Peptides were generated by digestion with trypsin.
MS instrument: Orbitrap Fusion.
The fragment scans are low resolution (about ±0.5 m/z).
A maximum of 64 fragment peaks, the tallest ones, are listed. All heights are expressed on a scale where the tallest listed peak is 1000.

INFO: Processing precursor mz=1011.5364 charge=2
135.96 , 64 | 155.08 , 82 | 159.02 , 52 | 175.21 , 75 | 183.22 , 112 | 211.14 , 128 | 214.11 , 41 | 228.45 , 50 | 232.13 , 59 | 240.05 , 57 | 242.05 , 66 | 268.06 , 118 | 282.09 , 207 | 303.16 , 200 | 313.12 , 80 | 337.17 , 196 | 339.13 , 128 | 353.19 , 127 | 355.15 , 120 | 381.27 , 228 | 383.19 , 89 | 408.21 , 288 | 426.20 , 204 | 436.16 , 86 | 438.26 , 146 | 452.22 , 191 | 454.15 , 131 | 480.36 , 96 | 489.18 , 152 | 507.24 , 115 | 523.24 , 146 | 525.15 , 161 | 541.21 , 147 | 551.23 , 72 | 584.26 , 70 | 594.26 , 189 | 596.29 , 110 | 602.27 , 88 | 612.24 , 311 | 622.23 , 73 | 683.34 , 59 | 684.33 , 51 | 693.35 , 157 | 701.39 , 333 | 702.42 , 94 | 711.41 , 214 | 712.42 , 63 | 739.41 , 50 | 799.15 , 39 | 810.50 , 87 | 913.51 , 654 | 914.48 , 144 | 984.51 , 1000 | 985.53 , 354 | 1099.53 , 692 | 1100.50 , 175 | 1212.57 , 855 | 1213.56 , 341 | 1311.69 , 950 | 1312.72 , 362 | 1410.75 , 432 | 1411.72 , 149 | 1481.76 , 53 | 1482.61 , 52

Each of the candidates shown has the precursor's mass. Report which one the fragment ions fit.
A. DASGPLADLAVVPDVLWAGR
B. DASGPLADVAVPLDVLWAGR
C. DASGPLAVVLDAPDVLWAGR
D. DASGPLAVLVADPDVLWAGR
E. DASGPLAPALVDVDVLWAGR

C

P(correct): 0.99
Peak annotations: y1 175.21, y2-H2O 214.11, y2 232.13, y3 303.16, b4-H2O 313.12, y4 489.18, b6-H2O 523.24, b6 541.21, b7-H2O 594.26, y5 602.27, b7 612.24, b8-H2O 693.35, y6 701.39, y6 isotope 702.42, b8 711.41, b8 isotope 712.42, b9 810.50, y8 913.51, y8 isotope 914.48, y9 984.51, y9 isotope 985.53, y10 1099.53, y10 isotope 1100.50, y11 1212.57, y11 isotope 1213.56, y12 1311.69, y12 isotope 1312.72, y13 1410.75, y13 isotope 1411.72, y14 1481.76, y14 isotope 1482.61